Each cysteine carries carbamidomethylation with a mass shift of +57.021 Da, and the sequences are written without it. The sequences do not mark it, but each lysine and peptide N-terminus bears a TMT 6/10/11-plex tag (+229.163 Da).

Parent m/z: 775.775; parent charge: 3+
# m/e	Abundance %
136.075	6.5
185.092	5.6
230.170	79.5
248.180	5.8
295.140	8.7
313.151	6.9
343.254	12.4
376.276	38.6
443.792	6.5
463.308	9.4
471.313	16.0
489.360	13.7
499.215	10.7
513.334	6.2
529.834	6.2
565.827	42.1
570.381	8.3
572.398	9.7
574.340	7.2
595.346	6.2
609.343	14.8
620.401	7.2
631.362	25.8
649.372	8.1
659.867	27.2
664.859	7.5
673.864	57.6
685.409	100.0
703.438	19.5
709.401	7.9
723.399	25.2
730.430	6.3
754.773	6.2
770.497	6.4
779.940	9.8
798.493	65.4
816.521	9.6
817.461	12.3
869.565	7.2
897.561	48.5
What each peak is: tag ion = 230.170 | y(1) = 376.276 | b(4)++ = 443.792 | y(2) = 489.360 | b(6)++ = 565.827 | b(7)++ = 609.343 | y(3) = 620.401 | b(8)-H2O++ = 664.859 | b(8)++ = 673.864 | y(4)-CH4SO = 703.438 | b(9)++ = 723.399 | b(10)++ = 779.940 | y(5)-CH4SO = 816.521
Sequence: GKIEEDSEVLM[+15.9949]MIK - highly likely
Modified residues: oxidation on M11
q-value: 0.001
Source protein: Protein CutA (Cuta, Q6MGD0)
Location: 109-122
Species: Rattus norvegicus
Neutral mass: 2324.303 Da
Residues whose order the peaks leave open: G1-E4, E5-D6

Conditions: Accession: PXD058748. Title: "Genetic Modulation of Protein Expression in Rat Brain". The biological source of the sample is Rattus norvegicus. The protease here was trypsin. Mass spectrometer: Orbitrap Fusion. Fragmentation method: HCD.